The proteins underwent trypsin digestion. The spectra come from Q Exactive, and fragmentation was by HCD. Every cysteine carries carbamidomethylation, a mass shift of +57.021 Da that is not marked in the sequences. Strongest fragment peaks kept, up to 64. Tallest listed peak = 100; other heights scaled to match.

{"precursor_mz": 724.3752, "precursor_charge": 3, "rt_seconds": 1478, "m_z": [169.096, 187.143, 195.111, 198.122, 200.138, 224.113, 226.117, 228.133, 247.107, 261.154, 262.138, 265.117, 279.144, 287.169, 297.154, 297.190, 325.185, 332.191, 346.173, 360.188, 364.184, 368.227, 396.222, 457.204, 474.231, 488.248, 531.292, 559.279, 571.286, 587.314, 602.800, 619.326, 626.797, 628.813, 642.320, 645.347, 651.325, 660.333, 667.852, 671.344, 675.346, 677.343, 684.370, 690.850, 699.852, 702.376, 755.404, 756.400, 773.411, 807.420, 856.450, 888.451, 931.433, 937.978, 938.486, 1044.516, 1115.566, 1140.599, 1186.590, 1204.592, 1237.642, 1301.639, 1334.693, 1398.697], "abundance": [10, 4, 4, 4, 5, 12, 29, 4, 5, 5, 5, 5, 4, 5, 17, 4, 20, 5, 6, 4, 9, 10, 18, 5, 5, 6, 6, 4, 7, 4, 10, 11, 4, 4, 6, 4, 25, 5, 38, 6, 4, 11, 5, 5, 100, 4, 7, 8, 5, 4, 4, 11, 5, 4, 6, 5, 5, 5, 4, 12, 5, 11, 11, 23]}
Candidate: APQVYTIPPPKEQM[Oxidation]AK[Glutaryl]DK
How sure: 0.45
Not ruled out: APQVYTIPPPK[Glutaryl]EQM[Oxidation]AKDK - 0.35; something unlisted - 0.20
Precursor neutral mass: 2170.104 Da
Identified fragments, assuming the first:
169.096 → b2
195.111 → PP internal
198.122 → PQ-CO internal
200.138 → QV-CO internal
226.117 → PQ internal
228.133 → QV internal
247.107 → YT-H2O internal
262.138 → y2
265.117 → YT internal
279.144 → b3-H2O
297.154 → b3
325.185 → PQV internal
346.173 → VYT-H2O internal
364.184 → VYT internal
368.227 → a4
396.222 → b4
488.248 → PQVY internal
531.292 → a5
559.279 → b5
602.800 → y9 2+
619.326 → y10-CH4SO 2+
642.320 → b6-H2O
651.325 → y10 2+
660.333 → b6
667.852 → y11-CH4SO 2+
690.850 → y11-H2O 2+
699.852 → y11 2+
702.376 → PQVYTI internal
755.404 → b7-H2O
756.400 → y12 2+
773.411 → b7
856.450 → y14-CH4SO 2+
888.451 → y14 2+
937.978 → y15 2+
938.486 → y15 2+ 13C
1186.590 → y9-H2O
1204.592 → y9
1237.642 → y10-CH4SO
1301.639 → y10
1334.693 → y11-CH4SO
1398.697 → y11